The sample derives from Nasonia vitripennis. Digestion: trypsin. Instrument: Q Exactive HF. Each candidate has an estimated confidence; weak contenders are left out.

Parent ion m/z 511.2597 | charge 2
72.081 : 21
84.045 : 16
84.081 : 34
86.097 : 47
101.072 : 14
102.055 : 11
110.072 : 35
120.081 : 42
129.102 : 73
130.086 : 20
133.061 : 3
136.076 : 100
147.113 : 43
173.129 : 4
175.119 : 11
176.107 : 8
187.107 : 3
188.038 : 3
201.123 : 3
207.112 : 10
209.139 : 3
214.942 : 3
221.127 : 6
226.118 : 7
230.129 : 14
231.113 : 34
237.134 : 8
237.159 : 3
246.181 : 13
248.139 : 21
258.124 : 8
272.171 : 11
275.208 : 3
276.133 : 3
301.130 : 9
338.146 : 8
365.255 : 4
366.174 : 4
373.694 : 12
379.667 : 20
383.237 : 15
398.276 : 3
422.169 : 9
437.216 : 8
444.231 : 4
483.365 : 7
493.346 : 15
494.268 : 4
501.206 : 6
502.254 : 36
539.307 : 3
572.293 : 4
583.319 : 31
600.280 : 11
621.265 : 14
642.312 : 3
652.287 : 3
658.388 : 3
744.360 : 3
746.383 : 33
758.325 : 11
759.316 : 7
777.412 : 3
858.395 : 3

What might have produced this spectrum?
QFYAEHVK
Confidence in the match: near certain, 99%
Next best: -

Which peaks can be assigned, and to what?
y_1 = 147.113 | y_2 = 246.181 | y_3 = 383.237 | y_5 = 583.319 | y_6 = 746.383 | y_6²⁺ = 373.694 | b_2 = 276.133 | y_1-H2O = 129.102 | y_1-NH3 = 130.086 | y_4-H2O = 494.268 | b_2-H2O = 258.124 | b_3-NH3 = 422.169 | b_5-H2O = 621.265 | b_6-H2O = 758.325 | b_6-H2O²⁺ = 379.667 | a_1 = 101.072 | a_2 = 248.139 | p-H2O²⁺ = 502.254 | internal HV-CO = 209.139 | internal HV = 237.134 | internal AEH = 338.146 | internal EHV = 366.174 | internal AEHV = 437.216 | internal YAEH = 501.206 | Imm-V = 72.081 | Imm-E-H2O = 84.045 | Imm-K-NH3 = 84.081 | Imm-E = 102.055 | Imm-H = 110.072 | Imm-F = 120.081 | Imm-Y = 136.076

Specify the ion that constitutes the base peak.
That peak, m/z 136.076, is Imm-Y: the immonium ion of tyrosine.

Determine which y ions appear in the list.
y1, y2, y3, y5 and y6.

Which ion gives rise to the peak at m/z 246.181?
Assignment for m/z 246.181: y_2, i.e. the last 2 residues (VK), charge 1+.